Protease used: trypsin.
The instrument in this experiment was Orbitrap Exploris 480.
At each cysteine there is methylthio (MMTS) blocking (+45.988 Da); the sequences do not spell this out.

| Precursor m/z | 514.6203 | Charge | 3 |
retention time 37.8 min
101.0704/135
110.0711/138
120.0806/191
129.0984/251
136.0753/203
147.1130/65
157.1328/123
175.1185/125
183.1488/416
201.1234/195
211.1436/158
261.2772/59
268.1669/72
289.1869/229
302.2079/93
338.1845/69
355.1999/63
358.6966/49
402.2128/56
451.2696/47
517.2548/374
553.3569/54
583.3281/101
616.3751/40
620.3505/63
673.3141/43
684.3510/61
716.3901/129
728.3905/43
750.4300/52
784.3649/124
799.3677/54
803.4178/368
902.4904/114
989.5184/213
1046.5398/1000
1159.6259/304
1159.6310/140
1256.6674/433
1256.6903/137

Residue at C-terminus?
Arginine (R).

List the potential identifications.
- TAIPLGSVSHQIYR (confidence 0.99)

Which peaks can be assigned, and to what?
175.1185	y1
338.1845	y2
451.2696	y3
716.3901	y5
358.6966	y5++
803.4178	y6
402.2128	y6++
902.4904	y7
989.5184	y8
1046.5398	y9
1159.6259	y10
1256.6674	y11
268.1669	b3-H2O
183.1488	internal IP-CO
211.1436	internal IP
355.1999	internal PLGS
101.0704	imm. Q
110.0711	imm. H
136.0753	imm. Y

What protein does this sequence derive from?
3-hydroxyisobutyrate dehydrogenase (EOD39_7711, A0A444U677, Acipenser ruthenus), residues 263 to 276; it is shared, with other genes numbering 1.

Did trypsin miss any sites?
Missed sites: 0.

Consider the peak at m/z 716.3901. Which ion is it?
Identity of m/z 716.3901: y5 - the last 5 residues (HQIYR), charge 1+.